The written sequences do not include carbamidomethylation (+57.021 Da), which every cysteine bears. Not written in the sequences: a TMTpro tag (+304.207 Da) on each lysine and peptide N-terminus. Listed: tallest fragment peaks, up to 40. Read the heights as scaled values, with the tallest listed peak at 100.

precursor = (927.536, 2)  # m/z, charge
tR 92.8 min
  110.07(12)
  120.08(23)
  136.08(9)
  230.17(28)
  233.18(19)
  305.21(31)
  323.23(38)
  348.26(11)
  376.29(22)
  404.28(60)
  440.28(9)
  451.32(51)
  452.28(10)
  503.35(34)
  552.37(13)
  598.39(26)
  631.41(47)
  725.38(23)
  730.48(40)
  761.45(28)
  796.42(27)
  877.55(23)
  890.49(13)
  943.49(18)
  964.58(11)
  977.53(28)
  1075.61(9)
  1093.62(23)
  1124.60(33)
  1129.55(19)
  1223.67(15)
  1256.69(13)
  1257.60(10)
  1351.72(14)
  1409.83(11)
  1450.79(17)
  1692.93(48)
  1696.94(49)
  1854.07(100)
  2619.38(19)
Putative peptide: VVQVFSEYFK, near certain, 99%
Modified residues: only the fixed ones; Formula: C77[13C]14H138N14[15N]4O22; Theoretical neutral mass: 1853.0584 Da; Protein's organism: Rattus norvegicus; Neutral mass: 1853.057 Da
Peak annotations: 120.08 = F immonium; 136.08 = Y immonium; 305.21 = whole tag; 376.29 = a1; 404.28 = b1; 451.32 = y1; 503.35 = b2; 598.39 = y2; 631.41 = b3; 730.48 = b4; 761.45 = y3; 877.55 = b5; 890.49 = y4; 964.58 = b6; 977.53 = y5; 1075.61 = b7-H2O; 1093.62 = b7; 1124.60 = y6; 1223.67 = y7; 1256.69 = b8; 1351.72 = y8; 1450.79 = y9; 1854.07 = prec

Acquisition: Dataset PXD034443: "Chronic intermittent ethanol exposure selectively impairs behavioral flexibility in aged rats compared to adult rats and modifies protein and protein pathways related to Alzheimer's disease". The sample comes from Rattus norvegicus. Proteolysis was carried out with trypsin. The peptides were measured on Q Exactive HF.